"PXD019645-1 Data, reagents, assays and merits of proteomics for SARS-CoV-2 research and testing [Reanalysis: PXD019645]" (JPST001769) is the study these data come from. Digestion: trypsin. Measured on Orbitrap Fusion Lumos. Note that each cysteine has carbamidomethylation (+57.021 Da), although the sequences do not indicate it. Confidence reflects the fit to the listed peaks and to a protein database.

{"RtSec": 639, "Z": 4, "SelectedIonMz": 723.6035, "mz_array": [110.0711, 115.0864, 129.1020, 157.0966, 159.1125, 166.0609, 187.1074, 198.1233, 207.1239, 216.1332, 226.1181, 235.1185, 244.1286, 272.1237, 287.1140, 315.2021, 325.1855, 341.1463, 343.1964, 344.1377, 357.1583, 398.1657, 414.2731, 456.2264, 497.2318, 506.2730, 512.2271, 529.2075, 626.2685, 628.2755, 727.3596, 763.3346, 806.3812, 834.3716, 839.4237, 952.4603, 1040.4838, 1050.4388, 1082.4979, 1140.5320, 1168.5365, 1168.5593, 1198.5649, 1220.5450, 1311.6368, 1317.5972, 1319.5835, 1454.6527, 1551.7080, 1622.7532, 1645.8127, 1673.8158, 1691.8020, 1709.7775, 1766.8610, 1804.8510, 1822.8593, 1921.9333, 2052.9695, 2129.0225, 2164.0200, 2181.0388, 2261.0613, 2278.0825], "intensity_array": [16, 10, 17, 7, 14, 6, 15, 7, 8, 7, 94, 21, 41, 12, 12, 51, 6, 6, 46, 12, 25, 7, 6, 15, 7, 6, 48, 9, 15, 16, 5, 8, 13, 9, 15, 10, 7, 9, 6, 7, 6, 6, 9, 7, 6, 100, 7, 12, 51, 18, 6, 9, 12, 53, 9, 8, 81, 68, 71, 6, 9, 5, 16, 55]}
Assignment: VSGVVGDPQMVLSAPHPGLSEAHNPAGHM
P(correct): 99%
Not ruled out: none in contention
Mods: none
Precursor mass error: -0.2 ppm
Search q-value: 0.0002
Neutral mass: 2890.385 Da
Stretches of unproven order: V1-S2, V5-D7, G18-L19, S20-E21, P25-A26, H28-M29
Peak labels: y2 (287.1140), y3 (344.1377), y5 (512.2271), y6 (626.2685), y7 (763.3346), y8 (834.3716), y10 (1050.4388), y12 (1220.5450), y13 (1317.5972), y14 (1454.6527), y15 (1551.7080), y16 (1622.7532), y17 (1709.7775), y18 (1822.8593), y19 (1921.9333), y20 (2052.9695), y21 (2181.0388), y22 (2278.0825), b2 (187.1074), b3 (244.1286), b4 (343.1964), b9 (839.4237), y18-H2O (1804.8510), y21-NH3++ (1082.4979), y22-NH3 (2261.0613), b3-H2O (226.1181), b4-H2O (325.1855), b10-H2O (952.4603), a2 (159.1125), a3 (216.1332), a4 (315.2021), int. GV-CO (129.1020), int. GV (157.0966), int. PH-CO (207.1239), int. PH (235.1185), int. VGD (272.1237), int. DPQ (341.1463), int. PQM (357.1583), int. GDPQ (398.1657), int. PQMV (456.2264), immonium H (110.0711)